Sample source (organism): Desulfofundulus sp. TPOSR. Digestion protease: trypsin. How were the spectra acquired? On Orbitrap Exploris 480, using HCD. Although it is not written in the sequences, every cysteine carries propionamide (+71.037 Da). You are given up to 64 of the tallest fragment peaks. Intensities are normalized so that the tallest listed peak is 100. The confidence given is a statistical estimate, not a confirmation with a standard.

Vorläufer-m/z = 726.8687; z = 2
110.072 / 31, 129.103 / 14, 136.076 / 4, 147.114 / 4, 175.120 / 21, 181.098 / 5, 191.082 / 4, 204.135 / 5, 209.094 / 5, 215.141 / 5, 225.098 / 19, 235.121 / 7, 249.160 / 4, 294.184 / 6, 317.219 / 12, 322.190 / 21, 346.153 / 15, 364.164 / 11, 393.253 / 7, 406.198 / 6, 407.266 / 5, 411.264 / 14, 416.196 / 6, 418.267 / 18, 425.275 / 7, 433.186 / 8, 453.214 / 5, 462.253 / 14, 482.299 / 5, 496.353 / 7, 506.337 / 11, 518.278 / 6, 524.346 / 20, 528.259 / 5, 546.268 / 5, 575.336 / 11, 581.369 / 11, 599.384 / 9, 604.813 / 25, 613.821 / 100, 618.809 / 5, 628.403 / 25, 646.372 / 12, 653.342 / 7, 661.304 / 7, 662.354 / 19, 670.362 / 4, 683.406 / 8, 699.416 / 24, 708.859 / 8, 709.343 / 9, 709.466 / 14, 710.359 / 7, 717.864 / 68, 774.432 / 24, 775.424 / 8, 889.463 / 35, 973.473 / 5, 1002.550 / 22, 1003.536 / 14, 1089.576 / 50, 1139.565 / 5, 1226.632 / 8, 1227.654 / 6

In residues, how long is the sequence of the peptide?
Residue count: 12.

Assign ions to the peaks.
* 175.120 = y1
* 462.253 = y3
* 575.336 = y4
* 646.372 = y5
* 774.432 = y6
* 889.463 = y7
* 1002.550 = y8
* 1089.576 = y9
* 1226.632 = y10
* 613.821 = y10++
* 662.354 = y11++
* 364.164 = b3
* 604.813 = y10-H2O++
* 653.342 = y11-H2O++
* 209.094 = b2-H2O
* 346.153 = b3-H2O
* 433.186 = b4-H2O
* 546.268 = b5-H2O
* 661.304 = b6-H2O
* 973.473 = b9-H2O
* 717.864 = prec-H2O++
* 225.098 = internal-HS
* 235.121 = internal-PH
* 453.214 = internal-HSID
* 110.072 = imm(H)

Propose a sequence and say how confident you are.
EPHSIDQALCIR (confidence 0.99)